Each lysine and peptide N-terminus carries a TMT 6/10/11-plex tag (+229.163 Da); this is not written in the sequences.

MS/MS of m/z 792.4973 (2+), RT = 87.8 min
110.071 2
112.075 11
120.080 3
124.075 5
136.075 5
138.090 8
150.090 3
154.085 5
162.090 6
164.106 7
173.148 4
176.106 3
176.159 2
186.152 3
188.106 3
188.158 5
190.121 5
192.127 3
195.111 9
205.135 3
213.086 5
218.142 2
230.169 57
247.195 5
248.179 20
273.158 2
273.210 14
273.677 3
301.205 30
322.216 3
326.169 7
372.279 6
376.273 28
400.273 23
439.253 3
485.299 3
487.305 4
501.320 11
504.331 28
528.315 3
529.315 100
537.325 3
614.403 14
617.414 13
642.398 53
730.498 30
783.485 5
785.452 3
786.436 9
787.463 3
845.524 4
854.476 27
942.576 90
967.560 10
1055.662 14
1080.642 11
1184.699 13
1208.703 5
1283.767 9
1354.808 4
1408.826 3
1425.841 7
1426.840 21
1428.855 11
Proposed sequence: AVEIPDLIQK
Reliability: 99%
Elemental formula: C67[13C]8H128N14[15N]2O20; Theoretical neutral mass: 1582.9700 Da; Cleavages seen: 9 of 9; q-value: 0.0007; Protein's organism: Homo sapiens; Neutral mass: 1582.980 Da; Peptide ends: one end was not made by the enzyme; Order not shown by the fragments: none
Fragment assignments: 213.09 is internal PD | 230.17 is intact tag | 273.21 is a1 | 301.21 is b1 | 326.17 is internal IPD | 372.28 is a2 | 376.27 is y1 | 400.27 is b2 | 439.25 is internal VEIP | 487.31 is y2-NH3 | 501.32 is a3 | 504.33 is y2 | 529.32 is b3 | 614.40 is a4 | 617.41 is y3 | 642.40 is b4 | 730.50 is y4 | 783.49 is prec-H2O²⁺ | 845.52 is y5 | 854.48 is b6 | 942.58 is y6 | 967.56 is b7 | 1055.66 is y7 | 1080.64 is b8 | 1184.70 is y8 | 1208.70 is b9 | 1283.77 is y9

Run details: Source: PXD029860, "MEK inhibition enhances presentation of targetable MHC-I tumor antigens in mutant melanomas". Organism(s): Homo sapiens. Recorded for this sample: strain: SK-MEL-28; material: melanoma cells. Proteolysis: trypsin. The fragmentation method was HCD, and the measurements were made on Orbitrap Exploris 480.